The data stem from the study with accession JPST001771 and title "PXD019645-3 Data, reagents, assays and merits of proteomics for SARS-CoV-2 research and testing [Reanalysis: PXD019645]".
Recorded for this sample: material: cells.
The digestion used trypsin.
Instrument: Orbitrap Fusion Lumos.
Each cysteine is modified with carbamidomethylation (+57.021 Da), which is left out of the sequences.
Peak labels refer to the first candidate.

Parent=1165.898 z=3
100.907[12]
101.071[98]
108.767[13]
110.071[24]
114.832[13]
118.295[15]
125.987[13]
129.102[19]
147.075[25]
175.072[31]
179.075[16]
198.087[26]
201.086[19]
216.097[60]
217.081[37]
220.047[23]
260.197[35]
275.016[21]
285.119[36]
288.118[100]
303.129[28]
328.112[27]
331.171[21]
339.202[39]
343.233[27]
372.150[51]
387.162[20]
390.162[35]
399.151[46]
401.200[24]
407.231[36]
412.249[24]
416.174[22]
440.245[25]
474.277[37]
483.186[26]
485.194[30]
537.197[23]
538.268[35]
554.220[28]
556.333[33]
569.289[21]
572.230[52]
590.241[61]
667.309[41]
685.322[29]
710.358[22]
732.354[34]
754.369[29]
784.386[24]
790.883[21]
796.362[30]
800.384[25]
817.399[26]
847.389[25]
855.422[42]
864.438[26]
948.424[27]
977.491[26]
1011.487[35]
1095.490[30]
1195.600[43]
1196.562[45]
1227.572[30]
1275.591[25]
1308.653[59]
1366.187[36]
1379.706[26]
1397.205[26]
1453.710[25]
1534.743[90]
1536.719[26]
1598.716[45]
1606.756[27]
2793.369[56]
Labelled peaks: 101.071 -> immonium Q | 110.071 -> immonium H | 129.102 -> y1-H2O | 147.075 -> a2 | 175.072 -> b2 | 260.197 -> y2 | 285.119 -> b3-H2O | 288.118 -> int SEA | 303.129 -> b3 | 339.202 -> int PLQ | 343.233 -> y3-CH4SO | 372.150 -> b4-H2O | 387.162 -> int TNNG | 390.162 -> b4 | 401.200 -> int SEAL | 407.231 -> y3 | 416.174 -> int QSEA | 474.277 -> y4-CH4SO | 538.268 -> y4 | 572.230 -> b6-H2O | 590.241 -> b6 | 667.309 -> y5 | 685.322 -> b7-H2O | 732.354 -> y6-CH4SO | 790.883 -> y13-H2O 2+ | 796.362 -> y6 | 847.389 -> y7-CH4SO | 1397.205 -> y24 2+ | 1453.710 -> y25 2+ | 1534.743 -> y13-CH4SO | 1536.719 -> b28-NH3 2+ | 1598.716 -> y13 | 2793.369 -> y24
Plausible peptides:
1) SSQSEALLNITNNGIHFAPLQTFTDEEMM(+15.99)IK (85%)
2) SSQSEALLNITNNGIHFAPLQTFTDEEM(+15.99)MIK (5%)
Modified residues: oxidation on M29 | Elemental formula: C151H239N39O52S2 | Calculated monoisotopic mass: 3494.6698 Da | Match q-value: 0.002 | Measured neutral mass: 3494.672 Da